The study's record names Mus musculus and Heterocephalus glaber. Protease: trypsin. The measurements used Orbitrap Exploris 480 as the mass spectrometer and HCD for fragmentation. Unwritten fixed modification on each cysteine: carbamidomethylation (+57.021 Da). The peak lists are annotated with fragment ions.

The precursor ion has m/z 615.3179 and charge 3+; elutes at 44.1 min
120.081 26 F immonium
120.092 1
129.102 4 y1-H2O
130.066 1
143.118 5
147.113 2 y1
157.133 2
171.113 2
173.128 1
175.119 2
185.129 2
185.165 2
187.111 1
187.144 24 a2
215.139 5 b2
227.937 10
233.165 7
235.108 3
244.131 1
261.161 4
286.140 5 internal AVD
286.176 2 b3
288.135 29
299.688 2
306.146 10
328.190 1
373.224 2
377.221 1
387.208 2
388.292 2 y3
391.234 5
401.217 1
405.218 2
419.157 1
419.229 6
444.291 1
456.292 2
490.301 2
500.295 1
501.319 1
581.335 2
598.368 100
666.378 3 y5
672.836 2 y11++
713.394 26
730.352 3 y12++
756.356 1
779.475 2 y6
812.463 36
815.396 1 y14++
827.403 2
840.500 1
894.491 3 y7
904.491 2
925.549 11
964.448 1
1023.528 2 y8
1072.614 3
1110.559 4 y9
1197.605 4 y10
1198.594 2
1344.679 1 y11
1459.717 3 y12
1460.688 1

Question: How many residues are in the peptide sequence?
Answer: Peptide length = 16 residues.

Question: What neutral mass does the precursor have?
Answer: From (m/z − 1.00728) × 3 we get 1842.932 Da.

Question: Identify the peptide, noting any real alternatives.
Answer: TIAVDFSSEDIYDKIK - almost certain, 99%

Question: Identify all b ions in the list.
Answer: b2 and b3.

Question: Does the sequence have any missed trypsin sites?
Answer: Yes, 1; the enzyme did not cut after K14.

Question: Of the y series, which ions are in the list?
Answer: y1, y3, y5, y6, y7, y8, y9, y10, y11, y12 and y14.

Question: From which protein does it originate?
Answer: Very-long-chain 3-oxoacyl-CoA reductase (GW7_07020, G5AS39, Heterocephalus glaber), residues 111 to 126; it is shared, with other genes numbering 1.